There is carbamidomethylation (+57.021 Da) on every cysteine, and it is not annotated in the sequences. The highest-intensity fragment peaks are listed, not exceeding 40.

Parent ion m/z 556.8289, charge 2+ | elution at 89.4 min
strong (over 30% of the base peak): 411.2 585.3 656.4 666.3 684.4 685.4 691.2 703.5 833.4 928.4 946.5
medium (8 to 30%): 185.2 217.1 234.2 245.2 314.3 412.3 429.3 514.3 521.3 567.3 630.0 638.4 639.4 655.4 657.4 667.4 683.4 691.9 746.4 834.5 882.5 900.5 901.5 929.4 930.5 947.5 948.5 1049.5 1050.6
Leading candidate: R(+10)LSFAVPFR(+10)
Probability correct: 0.99
Close rivals: nothing close
Modified residues: a heavy SILAC label on R1 and a heavy SILAC label on R9
Formula: C40[13C]12H81N7[15N]8O11
Monoisotopic mass: 1111.6405 Da
Mass error: +2.4 ppm
Backbone bonds with an ion: 7 of 8
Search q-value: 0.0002
Species: Homo sapiens
Residues whose order the peaks leave open: P7-F8
Interpreted peaks:
185.2 y1
314.3 y2-H2O
411.2 y3-H2O
412.3 y3-H2O 13C
429.3 y3
514.3 b4
567.3 b5-H2O
585.3 b5
666.3 b6-H2O
667.4 b6-H2O 13C
684.4 b6
685.4 b6 13C
746.4 y6
833.4 y7
834.5 y7 13C
928.4 b8
929.4 b8 13C
946.5 y8
947.5 y8 13C

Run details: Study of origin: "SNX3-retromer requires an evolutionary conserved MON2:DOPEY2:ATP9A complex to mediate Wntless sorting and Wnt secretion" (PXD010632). The sample is from Homo sapiens. Experimental condition: strain: RPE-1; material: cell lysate; extract: GFP nanotrap immunoprecipitation; silac channels: GFP (light), GFP-SNX3 (medium), GFP-SNX12 (heavy). Cleavage enzyme: trypsin. Measured on LTQ Orbitrap Velos (CID). Fragment m/z values are accurate only to about 0.5.